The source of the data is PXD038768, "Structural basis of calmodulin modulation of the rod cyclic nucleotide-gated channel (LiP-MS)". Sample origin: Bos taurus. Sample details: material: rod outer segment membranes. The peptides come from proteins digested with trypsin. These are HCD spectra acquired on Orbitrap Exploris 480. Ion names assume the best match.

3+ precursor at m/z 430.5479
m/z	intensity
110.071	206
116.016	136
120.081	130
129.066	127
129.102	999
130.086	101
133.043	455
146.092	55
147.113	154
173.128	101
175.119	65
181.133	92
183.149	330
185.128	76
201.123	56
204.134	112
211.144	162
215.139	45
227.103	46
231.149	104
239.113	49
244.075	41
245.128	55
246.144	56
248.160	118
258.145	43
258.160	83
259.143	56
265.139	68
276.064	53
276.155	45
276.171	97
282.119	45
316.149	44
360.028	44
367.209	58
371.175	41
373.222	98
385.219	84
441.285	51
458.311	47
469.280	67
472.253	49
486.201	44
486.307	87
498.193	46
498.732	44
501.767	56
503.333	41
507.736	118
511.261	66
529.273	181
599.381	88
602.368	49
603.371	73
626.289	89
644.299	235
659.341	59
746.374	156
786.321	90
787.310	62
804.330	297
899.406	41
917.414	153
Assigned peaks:
- 110.071: imm H
- 120.081: imm F
- 129.102: y1-18
- 130.086: y1-17
- 133.043: imm C(cam)
- 147.113: y1
- 183.149: internal PL-28
- 211.144: internal PL
- 239.113: internal HT
- 245.128: internal FP
- 248.160: y2
- 258.160: b2-18
- 259.143: b2-17
- 265.139: y5^2+
- 276.064: internal C(cam)D
- 276.171: b2
- 282.119: internal GSH
- 367.209: y3-18
- 371.175: internal PLC(cam)
- 373.222: b3
- 385.219: y3
- 458.311: a4
- 469.280: b4-17
- 472.253: y4
- 486.201: internal PLC(cam)D
- 486.307: b4
- 498.732: y9-18^2+
- 507.736: y9^2+
- 511.261: y5-18
- 529.273: y5
- 626.289: y6-18
- 644.299: y6
- 786.321: y7-18
- 787.310: y7-17
- 804.330: y7
- 899.406: y8-18
- 917.414: y8
First choice: KFPLC(cam)DGSHTK
Chance of being right: 0.99
Formula: C56H88N16O17S
Error: -1.2 ppm
Cleavages seen: 9 of 10
Protein's organism: Bos taurus
Neutral mass: 1288.622 Da